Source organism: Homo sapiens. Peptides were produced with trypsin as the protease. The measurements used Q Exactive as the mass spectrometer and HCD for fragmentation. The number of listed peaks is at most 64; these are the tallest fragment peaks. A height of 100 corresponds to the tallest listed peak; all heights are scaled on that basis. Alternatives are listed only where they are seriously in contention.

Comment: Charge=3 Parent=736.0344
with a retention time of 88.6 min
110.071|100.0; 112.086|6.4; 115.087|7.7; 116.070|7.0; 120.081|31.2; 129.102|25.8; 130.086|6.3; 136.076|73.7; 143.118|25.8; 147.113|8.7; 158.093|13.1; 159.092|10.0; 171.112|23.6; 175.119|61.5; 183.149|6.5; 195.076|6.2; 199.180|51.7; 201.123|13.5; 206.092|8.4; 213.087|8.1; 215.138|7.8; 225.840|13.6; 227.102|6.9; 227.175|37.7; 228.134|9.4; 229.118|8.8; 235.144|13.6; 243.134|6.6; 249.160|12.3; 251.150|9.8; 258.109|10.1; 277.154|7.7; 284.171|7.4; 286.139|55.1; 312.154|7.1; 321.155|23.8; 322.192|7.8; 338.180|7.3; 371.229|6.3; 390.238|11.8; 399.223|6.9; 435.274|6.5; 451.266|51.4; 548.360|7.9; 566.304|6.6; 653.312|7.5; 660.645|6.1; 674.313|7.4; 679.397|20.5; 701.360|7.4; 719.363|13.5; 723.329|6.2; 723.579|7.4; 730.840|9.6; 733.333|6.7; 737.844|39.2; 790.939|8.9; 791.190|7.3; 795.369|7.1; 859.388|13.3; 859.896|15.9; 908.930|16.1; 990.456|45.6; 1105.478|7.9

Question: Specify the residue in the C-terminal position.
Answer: Lysine, written K.

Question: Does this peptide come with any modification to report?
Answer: No, none to report.

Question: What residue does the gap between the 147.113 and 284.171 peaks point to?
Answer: The residue matching the gap of 137.058 is histidine (H), residue mass 137.059.

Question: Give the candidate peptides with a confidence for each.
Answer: LLYVQELLEDGQMDQFHK [99%]

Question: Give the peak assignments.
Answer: 110.071 -> immonium H | 120.081 -> immonium F | 129.102 -> y1-18 | 130.086 -> y1-17 | 136.076 -> immonium Y | 147.113 -> y1 | 199.180 -> a2 | 227.175 -> b2 | 284.171 -> y2 | 390.238 -> b3 | 660.645 -> y16(3+) | 674.313 -> y5 | 730.840 -> y12(2+) | 795.369 -> y13(2+) | 859.388 -> y14(2+) | 859.896 -> y14(2+) iso1 | 908.930 -> y15(2+) | 990.456 -> y8 | 1105.478 -> y9